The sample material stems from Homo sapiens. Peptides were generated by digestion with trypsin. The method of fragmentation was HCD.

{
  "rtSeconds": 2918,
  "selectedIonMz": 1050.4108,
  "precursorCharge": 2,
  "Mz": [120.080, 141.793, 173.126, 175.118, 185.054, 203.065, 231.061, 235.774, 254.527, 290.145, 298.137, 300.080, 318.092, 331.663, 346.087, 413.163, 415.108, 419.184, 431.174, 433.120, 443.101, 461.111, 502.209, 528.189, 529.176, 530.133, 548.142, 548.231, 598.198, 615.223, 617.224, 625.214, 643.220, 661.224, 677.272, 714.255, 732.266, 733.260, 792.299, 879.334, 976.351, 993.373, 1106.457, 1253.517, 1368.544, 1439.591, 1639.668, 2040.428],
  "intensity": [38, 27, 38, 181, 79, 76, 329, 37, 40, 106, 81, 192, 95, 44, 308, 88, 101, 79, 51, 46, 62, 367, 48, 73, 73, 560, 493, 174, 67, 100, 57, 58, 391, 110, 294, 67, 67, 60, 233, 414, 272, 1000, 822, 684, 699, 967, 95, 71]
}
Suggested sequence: DDDDSIADFLNSDEEEDR
Reliability: high
Formula: C83H122N22O42; Calculated monoisotopic mass: 2098.8087 Da; Precursor mass error: -0.8 ppm; Intensity explained: 86%; Bonds covered: 16 of 17; Source protein: Zinc finger HIT domain-containing protein 3 (ZNHIT3, Q15649); Position in protein: 69-86; Order not shown by the fragments: none
Fragment ions:
993.37 y8
1439.59 y12
1106.46 y9
1368.54 y11
1253.52 y10
530.13 b5-H2O
548.14 b5
879.33 y7
643.22 b6-H2O
461.11 b4
231.06 b2
346.09 b3
677.27 y5
976.35 b9-H2O
792.30 y6
175.12 y1
548.23 y4
661.22 b6
290.15 y2
318.09 a3
419.18 y3
203.07 a2
732.27 b7
714.26 b7-H2O
443.10 b4-H2O
431.17 int DDSI
433.12 a4
120.08 imm. F